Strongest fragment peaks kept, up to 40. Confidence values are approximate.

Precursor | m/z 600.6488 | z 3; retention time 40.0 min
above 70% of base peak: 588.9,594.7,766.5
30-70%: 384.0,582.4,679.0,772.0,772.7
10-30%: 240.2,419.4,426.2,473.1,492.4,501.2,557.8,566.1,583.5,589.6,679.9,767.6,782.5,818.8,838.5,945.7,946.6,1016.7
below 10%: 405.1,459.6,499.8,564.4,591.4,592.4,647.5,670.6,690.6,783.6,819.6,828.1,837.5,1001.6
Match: Q[Deamidated]KGEGVSLYAPSHGLQK
Posterior probability: 0.60
Could also be: QKGEGVSLYAPSHGLQ[Deamidated]K, 0.25
The site of the modification is ambiguous.
Fragment matches (best match): 594.7 [parent-H2O+++]; 766.5 [y7]; 772.0 [y15++]; 384.0 [y7++]; 679.0 [y13++]; 582.4 [y5]; 767.6 [y7 iso1]; 818.8 [b16-H2O++]; 419.4 [y8++]; 782.5 [b8-H2O]; 501.2 [b5 or y9++]; 583.5 [y5 iso1]; 240.2 [b2-H2O]; 426.2 [b4-H2O]; 564.4 [y5-H2O]; 783.6 [b8-H2O iso1]; 837.5 [y8]

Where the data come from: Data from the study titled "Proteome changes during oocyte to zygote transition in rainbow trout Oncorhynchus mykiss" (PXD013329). Organism of origin: Oncorhynchus mykiss. Conditions of this sample: material: egg; extract: 1% SDS lysate, in-gel trypsin digest. Protease: trypsin. Which instrument and fragmentation? LTQ Orbitrap Elite and CID. Low-resolution MS/MS; allow 0.5 m/z on fragment masses.